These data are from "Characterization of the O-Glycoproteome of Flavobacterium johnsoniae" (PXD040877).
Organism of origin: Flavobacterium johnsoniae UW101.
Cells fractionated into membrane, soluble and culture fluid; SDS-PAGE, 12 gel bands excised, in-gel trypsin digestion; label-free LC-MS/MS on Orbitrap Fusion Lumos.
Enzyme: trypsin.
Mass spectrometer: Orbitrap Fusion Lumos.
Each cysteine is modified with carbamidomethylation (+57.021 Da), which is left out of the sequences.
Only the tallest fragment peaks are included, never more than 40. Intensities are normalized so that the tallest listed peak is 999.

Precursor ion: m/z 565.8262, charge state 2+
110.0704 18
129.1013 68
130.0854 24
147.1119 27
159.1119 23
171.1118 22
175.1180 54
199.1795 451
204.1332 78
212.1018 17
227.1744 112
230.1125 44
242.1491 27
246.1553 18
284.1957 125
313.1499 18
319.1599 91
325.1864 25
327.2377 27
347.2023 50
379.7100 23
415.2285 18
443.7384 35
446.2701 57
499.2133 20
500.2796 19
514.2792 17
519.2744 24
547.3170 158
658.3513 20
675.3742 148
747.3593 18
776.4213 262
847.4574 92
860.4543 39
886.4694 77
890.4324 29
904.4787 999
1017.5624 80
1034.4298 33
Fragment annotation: internal-LG at 171.1118, y1 at 175.1180, a2 at 199.1795, internal-TQ-H2O at 212.1018, b2 at 227.1744, internal-TQ at 230.1125, internal-LGA at 242.1491, y2 at 246.1553, b3 at 284.1957, y3 at 347.2023, y7-H2O^2+ at 379.7100, y8-H2O^2+ at 415.2285, y9-H2O^2+ at 443.7384, y4 at 446.2701, y10-H2O^2+ at 500.2796, y5 at 547.3170, y6-NH3 at 658.3513, y6 at 675.3742, y7 at 776.4213, y8 at 847.4574, y9-H2O at 886.4694, y9 at 904.4787, y10 at 1017.5624
Assignment: LLGATQTVTAR
Estimated confidence: confident, 99%
Other contenders: none found
Modifications: none
Molecular formula: C48H87N15O16
Theoretical neutral mass: 1129.6455 Da
Share of listed intensity explained: 83%
From protein: Elongation factor 4 (lepA, A5FLU8)
Species: Flavobacterium johnsoniae
Measured neutral mass: 1129.638 Da